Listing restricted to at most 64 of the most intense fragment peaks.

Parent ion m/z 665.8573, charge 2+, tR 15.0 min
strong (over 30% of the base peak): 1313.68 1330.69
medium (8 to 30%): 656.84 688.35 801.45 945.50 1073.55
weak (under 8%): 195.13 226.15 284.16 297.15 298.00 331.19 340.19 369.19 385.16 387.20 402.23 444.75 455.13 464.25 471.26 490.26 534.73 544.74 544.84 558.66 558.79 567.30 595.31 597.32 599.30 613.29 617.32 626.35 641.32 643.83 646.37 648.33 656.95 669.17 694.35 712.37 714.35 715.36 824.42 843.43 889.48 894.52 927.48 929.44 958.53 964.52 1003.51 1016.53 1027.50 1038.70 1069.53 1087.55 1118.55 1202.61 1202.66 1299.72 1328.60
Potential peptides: {"KEQIKSSGNDPK": "90%"}
Modifications: none
Chemical formula: C55H95N17O21
Monoisotopic mass: 1329.6888 Da
Precursor error: +8.4 ppm
Matched intensity: 49%
Cleavages seen: 5 of 11
Protein: DNA-dependent metalloprotease SPRTN (SPRTN, Q9H040)
Location: 424-435
Organism: Homo sapiens
Precursor neutral mass: 1329.700 Da
Annotation:
y_9	945.50
y_10 +Q	1073.55
y_11 +E	1202.61
b_7	801.45
b_10 +GND	1087.55
y_9-H2O	927.48
y_9-H2O 2+	464.25
b_10-H2O	1069.53
prec-H2O 2+	656.84
prec	1330.69

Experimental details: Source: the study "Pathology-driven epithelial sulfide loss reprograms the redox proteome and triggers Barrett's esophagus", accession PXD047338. The sample comes from Homo sapiens. Sample conditions: material: esophageal biopsy. Enzymatic digestion was performed using trypsin. Analysis was carried out on timsTOF Pro 2.